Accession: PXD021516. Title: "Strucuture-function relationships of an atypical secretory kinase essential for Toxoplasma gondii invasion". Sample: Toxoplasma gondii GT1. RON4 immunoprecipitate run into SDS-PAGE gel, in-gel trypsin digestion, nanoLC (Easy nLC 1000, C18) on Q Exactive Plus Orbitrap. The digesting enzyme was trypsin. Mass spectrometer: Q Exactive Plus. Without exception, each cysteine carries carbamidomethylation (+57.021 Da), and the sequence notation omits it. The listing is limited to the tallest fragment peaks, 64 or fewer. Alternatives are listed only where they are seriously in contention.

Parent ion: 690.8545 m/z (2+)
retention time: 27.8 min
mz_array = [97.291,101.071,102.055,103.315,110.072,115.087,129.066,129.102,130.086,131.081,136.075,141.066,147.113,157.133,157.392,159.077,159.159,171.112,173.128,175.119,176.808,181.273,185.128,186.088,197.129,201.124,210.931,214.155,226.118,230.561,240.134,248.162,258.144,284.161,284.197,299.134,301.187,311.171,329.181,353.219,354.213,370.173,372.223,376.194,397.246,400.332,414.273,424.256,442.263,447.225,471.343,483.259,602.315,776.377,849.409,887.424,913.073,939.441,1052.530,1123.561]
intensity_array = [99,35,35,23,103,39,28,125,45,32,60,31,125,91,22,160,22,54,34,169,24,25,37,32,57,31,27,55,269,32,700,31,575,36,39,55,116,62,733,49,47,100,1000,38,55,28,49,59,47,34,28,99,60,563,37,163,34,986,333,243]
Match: ASVAIYSSTEPQK
Est. probability: 0.99
PTMs: none
Calculated mass: 1379.6933 Da
Precursor error: +0.9 ppm
Bonds covered: 8 of 12
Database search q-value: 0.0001
Neutral mass: 1379.694 Da
Marked peaks:
Q immonium 101.071
E immonium 102.055
y1-18 129.102
y1-17 130.086
a2 131.081
Y immonium 136.075
b2-18 141.066
y1 147.113
internal-AI-28 157.133
b2 159.077
internal-VA 171.112
internal-AI 185.128
internal-PQ 226.118
b3-18 240.134
b3 258.144
internal-VAI 284.197
a4 301.187
b4-18 311.171
b4 329.181
y3-18 354.213
y3 372.223
a5 414.273
b5-18 424.256
b5 442.263
y4-18 483.259
y5 602.315
y7 776.377
y8 939.441
y9 1052.530
y10 1123.561